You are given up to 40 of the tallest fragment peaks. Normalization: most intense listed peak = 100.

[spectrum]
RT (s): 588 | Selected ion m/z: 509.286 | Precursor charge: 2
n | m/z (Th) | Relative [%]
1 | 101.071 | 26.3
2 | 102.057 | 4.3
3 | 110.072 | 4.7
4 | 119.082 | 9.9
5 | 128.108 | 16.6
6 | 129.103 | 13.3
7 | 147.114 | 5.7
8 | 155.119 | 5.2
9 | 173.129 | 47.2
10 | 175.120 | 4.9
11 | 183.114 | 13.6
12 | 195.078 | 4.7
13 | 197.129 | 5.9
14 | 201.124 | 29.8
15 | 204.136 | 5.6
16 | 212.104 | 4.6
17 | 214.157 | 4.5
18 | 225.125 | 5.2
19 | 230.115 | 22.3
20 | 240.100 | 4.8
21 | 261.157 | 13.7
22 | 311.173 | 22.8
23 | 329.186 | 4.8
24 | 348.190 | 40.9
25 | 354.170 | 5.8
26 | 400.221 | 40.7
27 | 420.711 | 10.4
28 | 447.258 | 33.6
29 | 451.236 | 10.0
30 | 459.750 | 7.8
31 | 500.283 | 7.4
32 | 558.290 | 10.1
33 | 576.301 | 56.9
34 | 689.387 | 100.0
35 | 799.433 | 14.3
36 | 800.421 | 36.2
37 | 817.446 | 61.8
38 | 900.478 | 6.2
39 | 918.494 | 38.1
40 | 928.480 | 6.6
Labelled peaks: y1 +K 147.114; y2 +G 204.136; y3 +G 261.157; y4 +S 348.190; y5 +V 447.258; y6 +E 576.301; y7 +L 689.387; y8 +Q 817.446; y9 +T 918.494; y9(2+) 459.750; b2 +VT 201.124; b3 +Q 329.186; y1-H2O 129.103; y6-H2O 558.290; y8-H2O 799.433; y8-NH3 800.421; y8-H2O(2+) 400.221; y9-H2O 900.478; y9-NH3(2+) 451.236; b2-H2O 183.114; b3-H2O 311.173; a2 173.129; prec-H2O(2+) 500.283; int(TQ-H2O) 212.104; int(TQ) 230.115; imm Q 101.071; imm E 102.057
Top candidate: VTQLEVSGGK (confident, 99%)
Chemical formula: C43H76N12O16 | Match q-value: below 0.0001 | Source protein: PRC-barrel domain protein (DEACI_0527, A0A8S0VVP1) | Protein positions: 121-130 | Protein's organism: Acididesulfobacillus acetoxydans | Stretches of unproven order: none

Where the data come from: The sample originates from Acididesulfobacillus acetoxydans. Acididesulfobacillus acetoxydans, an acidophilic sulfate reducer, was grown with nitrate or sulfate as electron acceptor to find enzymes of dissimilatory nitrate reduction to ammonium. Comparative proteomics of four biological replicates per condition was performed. Recorded for this sample: strain: DSM 29876; material: cells; medium: anoxic basal medium with glycerol and yeast extract; time: mid-exponential phase; treatment: nitrate as electron acceptor (20 mM nitrate). Proteolysis: trypsin. Mass spectrometer: Orbitrap Exploris 480. Fragmentation method: HCD.